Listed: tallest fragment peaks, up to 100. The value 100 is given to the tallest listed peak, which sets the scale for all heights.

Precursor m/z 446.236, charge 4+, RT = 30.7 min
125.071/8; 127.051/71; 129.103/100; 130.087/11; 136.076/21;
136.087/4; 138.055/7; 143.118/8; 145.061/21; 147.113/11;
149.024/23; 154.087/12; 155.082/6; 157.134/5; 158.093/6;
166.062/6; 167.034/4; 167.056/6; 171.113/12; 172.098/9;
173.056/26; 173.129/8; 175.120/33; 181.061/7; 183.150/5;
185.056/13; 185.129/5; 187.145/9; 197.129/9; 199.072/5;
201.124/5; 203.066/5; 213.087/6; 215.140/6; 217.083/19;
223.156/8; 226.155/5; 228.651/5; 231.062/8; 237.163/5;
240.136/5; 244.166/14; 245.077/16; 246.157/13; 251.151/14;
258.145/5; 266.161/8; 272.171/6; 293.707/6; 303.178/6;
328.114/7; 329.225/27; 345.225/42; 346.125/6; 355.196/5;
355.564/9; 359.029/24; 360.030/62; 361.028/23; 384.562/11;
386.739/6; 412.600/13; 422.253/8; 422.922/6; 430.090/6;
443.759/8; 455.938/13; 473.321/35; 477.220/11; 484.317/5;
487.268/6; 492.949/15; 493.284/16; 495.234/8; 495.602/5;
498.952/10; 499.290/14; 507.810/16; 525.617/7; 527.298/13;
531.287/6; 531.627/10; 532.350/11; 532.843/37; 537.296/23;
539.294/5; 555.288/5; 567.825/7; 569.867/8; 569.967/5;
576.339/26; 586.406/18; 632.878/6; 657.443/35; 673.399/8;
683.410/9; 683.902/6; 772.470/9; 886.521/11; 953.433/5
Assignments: 175.120 [y1], 246.157 [y2], 345.225 [y3], 473.321 [y4], 237.163 [y4^2], 586.406 [y5], 293.707 [y5^2], 657.443 [y6], 329.225 [y6^2], 772.470 [y7], 386.739 [y7^2], 886.521 [y8], 443.759 [y8^2], 507.810 [y9^2], 576.339 [y10^2], 384.562 [y10^3], 632.878 [y11^2], 422.253 [y11^3], 683.410 [y12^2], 455.938 [y12^3], 498.952 [y13^3], 537.296 [y14^3], 173.056 [b2], 158.093 [y1-NH3], 228.651 [y4-NH3^2], 499.290 [y9-NH3^2], 567.825 [y10-NH3^2], 145.061 [a2], 328.114 [internal-DET-H2O], 346.125 [internal-DET], 495.234 [internal-HKNN(+0.98)]
Suggested sequence: GDDETLHKNN(+0.98)ALKVAR
Posterior probability: 98%
Lower-ranked matches: nothing close
Mods: deamidation on N10 | Formula: C74H124N24O27 | Theoretical neutral mass: 1780.9068 Da | Intensity explained: 36% | Cleavages seen: 14 of 15 | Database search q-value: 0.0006 | Source protein: Myosin-10 (Myh10, Q61879) | Taxon: Mus musculus | Measured neutral mass: 1780.915 Da

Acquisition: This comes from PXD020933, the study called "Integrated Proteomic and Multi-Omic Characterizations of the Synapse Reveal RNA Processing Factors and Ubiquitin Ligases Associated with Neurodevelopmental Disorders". Species listed for the study: Homo sapiens and Mus musculus. Conditions of this sample: material: cortex; genotype: wild type; treatment: immunoprecipitation with anti-CUL3; time: adult; extract: immunoprecipitate. Protease used: trypsin. Precursors were fragmented using HCD; instrument: Q Exactive.